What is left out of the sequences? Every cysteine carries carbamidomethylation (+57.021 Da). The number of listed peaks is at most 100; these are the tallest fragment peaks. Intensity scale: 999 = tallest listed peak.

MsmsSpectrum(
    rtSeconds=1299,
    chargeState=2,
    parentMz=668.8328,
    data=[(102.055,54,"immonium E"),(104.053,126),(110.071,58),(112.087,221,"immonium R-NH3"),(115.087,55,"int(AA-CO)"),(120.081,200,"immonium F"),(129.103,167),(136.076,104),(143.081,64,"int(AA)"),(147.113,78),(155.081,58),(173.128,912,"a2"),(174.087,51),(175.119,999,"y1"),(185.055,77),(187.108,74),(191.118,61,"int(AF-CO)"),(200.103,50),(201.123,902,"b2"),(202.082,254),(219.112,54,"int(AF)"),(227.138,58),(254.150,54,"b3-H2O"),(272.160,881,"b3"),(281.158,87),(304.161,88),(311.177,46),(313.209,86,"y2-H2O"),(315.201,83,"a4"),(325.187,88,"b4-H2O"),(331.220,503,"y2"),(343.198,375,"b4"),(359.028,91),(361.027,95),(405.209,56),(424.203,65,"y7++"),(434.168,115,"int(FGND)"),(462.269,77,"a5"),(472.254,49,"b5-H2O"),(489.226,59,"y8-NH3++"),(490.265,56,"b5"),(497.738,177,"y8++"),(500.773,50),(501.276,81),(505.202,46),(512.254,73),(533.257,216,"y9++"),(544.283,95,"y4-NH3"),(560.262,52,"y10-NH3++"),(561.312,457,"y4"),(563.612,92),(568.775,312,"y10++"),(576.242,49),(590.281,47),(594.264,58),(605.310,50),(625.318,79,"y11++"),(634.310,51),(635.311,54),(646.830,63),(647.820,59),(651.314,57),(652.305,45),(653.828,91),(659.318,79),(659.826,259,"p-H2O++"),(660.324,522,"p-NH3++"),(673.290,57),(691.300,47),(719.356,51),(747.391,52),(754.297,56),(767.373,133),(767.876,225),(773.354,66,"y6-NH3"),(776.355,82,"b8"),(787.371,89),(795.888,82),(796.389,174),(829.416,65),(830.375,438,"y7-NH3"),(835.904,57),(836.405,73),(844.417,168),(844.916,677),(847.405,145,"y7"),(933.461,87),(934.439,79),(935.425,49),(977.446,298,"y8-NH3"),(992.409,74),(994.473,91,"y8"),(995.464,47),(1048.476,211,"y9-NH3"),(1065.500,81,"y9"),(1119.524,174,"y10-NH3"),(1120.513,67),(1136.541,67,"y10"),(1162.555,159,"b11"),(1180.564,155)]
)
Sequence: SLAAFGNDTERR
Chance of being right: 99%
Elemental formula: C55H89N19O20 | Share of listed intensity explained: 66% | Backbone bonds with an ion: 8 of 11 | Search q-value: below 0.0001 | Taxon: Giardia duodenalis | Residues whose order the peaks leave open: G6-D8, T9-E10

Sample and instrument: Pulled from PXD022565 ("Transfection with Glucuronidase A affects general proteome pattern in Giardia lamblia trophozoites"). Sample source (organism): Giardia duodenalis assemblage B. Sample details: strain: WBC6; material: trophozoites; genotype: wild type (untransfected); medium: modified TYI-S-33. Protease: trypsin. Fragmentation by HCD; spectra measured on Q Exactive HF.